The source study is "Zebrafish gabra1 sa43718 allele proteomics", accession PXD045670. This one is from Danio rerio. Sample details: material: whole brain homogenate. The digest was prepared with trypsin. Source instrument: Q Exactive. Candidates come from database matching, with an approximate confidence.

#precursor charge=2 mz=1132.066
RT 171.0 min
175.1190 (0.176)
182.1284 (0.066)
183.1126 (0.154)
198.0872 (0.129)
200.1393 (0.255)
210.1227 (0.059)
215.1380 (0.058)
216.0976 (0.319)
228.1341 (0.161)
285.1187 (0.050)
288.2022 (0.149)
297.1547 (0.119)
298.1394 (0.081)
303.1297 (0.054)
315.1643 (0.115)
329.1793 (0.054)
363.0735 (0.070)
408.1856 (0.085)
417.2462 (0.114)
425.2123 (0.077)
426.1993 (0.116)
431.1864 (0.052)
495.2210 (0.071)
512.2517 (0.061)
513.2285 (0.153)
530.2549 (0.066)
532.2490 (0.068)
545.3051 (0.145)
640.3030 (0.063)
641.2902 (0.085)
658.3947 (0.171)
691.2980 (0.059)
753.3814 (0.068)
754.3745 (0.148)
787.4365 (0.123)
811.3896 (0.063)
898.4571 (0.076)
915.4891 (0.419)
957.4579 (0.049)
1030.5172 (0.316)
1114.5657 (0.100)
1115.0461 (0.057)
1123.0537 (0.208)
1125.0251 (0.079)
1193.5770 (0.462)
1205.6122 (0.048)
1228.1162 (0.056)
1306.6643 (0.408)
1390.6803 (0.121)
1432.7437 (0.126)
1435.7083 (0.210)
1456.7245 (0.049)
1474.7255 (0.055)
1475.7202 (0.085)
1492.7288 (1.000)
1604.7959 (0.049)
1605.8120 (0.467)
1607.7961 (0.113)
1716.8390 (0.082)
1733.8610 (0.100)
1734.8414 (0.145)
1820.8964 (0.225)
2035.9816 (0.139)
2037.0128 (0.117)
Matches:
1. QVSQSQLGELYDQELQELR (0.99)
PTMs: none | Elemental formula: C96H155N27O36 | Share of listed intensity explained: 82% | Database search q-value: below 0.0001 | Protein: Neurofilament medium chain a (nefma, F1QCR7) | Position in protein: 123-141 | Species: Danio rerio | Order not fixed by the main ion series: Q1-V2
Labelled peaks:
y1 175.1190
internal-SQ-H2O 198.0872
a2 200.1393
b2-H2O 210.1227
internal-SQ 216.0976
b2 228.1341
internal-SQS-H2O 285.1187
y2 288.2022
b3-H2O 297.1547
b3-NH3 298.1394
internal-SQS 303.1297
b3 315.1643
internal-SQL 329.1793
y3 417.2462
b4-H2O 425.2123
b4-NH3 426.1993
internal-SQSQ 431.1864
b5-H2O 512.2517
b5-NH3 513.2285
b5 530.2549
y4 545.3051
b6-H2O 640.3030
b6-NH3 641.2902
y5 658.3947
b7-H2O 753.3814
b7-NH3 754.3745
y6 787.4365
b8-NH3 811.3896
y7-NH3 898.4571
y7 915.4891
b9 957.4579
y8 1030.5172
precursor-H2O++ 1123.0537
y9 1193.5770
y10 1306.6643
y11 1435.7083
y12-H2O 1474.7255
y12-H2O isotope 1475.7202
y12 1492.7288
y13 1605.8120
y14-NH3 1716.8390
y14 1733.8610
y15 1820.8964
y17 2035.9816